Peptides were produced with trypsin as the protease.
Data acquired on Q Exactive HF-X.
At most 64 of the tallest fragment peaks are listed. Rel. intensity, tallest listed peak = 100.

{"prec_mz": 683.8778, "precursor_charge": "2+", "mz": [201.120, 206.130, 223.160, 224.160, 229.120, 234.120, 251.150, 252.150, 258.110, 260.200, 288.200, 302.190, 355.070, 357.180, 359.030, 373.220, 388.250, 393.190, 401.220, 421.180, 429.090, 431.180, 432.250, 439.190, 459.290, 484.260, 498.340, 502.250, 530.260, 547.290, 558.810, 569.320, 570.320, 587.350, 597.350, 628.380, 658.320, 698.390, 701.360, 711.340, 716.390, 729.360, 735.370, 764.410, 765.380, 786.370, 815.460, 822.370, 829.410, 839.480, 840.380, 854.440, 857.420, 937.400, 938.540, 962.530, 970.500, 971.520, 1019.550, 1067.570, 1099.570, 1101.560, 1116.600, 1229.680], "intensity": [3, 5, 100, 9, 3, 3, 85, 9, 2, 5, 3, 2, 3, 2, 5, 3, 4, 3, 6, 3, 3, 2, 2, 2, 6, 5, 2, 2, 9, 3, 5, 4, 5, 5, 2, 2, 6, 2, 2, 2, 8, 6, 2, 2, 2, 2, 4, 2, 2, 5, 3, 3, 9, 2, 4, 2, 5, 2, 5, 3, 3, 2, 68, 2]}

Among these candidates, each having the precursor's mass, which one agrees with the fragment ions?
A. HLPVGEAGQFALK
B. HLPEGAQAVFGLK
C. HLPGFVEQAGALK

C, peptide HLPGFVEQAGALK.

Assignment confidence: 0.99
Identified fragments: 260.200 y2 +LK, 388.250 y4 +GA, 459.290 y5 +A, 587.350 y6 +Q, 716.390 y7 +E, 815.460 y8 +V, 962.530 y9 +F, 1019.550 y10 +G, 1116.600 y11 +P, 558.810 y11 2+, 1229.680 y12 +L, 251.150 b2 +HL, 570.320 y6-NH3, 698.390 y7-H2O, 1099.570 y11-NH3, 229.120 internal VE, 258.110 internal EQ, 401.220 internal PGFV, 530.260 internal PGFVE, 658.320 internal PGFVEQ